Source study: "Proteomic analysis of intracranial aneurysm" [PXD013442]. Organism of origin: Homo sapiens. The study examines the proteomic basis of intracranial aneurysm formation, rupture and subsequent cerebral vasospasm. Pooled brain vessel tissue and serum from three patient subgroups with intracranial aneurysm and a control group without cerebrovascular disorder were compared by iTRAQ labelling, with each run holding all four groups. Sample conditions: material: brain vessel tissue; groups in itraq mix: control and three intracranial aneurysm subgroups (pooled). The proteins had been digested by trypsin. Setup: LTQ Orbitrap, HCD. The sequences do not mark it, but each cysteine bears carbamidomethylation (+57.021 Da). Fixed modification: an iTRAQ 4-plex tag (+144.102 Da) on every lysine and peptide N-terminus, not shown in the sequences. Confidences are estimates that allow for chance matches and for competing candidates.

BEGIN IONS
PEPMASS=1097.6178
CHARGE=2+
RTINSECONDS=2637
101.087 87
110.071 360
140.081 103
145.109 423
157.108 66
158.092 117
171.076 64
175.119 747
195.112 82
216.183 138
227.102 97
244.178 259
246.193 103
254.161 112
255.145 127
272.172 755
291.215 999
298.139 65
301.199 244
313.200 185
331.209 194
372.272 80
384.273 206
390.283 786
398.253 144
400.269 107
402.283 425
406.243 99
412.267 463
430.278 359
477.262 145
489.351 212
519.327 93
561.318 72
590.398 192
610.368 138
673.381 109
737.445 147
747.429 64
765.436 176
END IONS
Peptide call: VSVPTHPEAVGDASLTVVK
Confidence: 0.90
PTMs: only the fixed ones
Chemical formula: C92[13C]6H164N24[15N]2O30
Monoisotopic mass: 2193.2249 Da
Error: -1.7 ppm
Share of listed intensity explained: 62%
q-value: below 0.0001
Protein match: Versican core protein (VCAN, P13611)
Residues: 101-119
Taxon: Homo sapiens
Order not fixed by the main ion series: P4-H6, P7-L15
Peak labels: 110.071 [imm. H]; 145.109 [tag ion]; 216.183 [a1]; 227.102 [internal PE]; 244.178 [b1]; 291.215 [y1]; 298.139 [internal PEA]; 313.200 [b2-H2O]; 331.209 [b2]; 372.272 [y2-H2O]; 390.283 [y2]; 402.283 [a3]; 412.267 [b3-H2O]; 430.278 [b3]; 489.351 [y3]; 590.398 [y4]; 610.368 [b5-H2O]; 737.445 [a6]; 747.429 [b6-H2O]; 765.436 [b6]